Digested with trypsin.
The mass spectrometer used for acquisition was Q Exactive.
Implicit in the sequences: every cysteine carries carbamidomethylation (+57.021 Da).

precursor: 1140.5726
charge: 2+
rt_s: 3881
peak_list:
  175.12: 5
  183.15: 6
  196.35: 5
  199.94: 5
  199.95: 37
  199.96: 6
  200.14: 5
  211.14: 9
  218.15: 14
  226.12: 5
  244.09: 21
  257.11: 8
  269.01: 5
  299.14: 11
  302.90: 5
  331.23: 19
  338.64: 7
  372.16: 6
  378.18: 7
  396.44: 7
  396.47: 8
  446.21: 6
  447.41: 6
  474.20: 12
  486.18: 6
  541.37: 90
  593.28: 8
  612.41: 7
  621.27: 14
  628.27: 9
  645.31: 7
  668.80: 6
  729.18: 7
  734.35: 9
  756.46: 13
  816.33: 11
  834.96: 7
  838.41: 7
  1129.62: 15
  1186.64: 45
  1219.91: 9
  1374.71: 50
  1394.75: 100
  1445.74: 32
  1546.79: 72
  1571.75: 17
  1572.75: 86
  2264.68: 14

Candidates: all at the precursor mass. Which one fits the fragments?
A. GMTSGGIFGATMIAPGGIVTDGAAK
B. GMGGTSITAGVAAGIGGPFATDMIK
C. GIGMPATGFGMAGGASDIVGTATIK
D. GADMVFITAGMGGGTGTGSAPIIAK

Candidate D: GADMVFITAGMGGGTGTGSAPIIAK. How many b and y ions does each candidate match? 1 for A, 0 for B, 0 for C and 14 for D.

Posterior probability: 99%
Identified fragments:
* 183.15 = internal PI-CO
* 200.14 = y2-H2O
* 211.14 = internal PI
* 218.15 = y2
* 244.09 = b3
* 331.23 = y3
* 378.18 = internal MVF
* 446.21 = a5
* 474.20 = b5
* 541.37 = y5
* 593.28 = a6
* 612.41 = y6
* 621.27 = b6
* 734.35 = b7
* 756.46 = y8
* 1129.62 = y13
* 1186.64 = y14
* 1374.71 = y16
* 1445.74 = y17
* 1546.79 = y18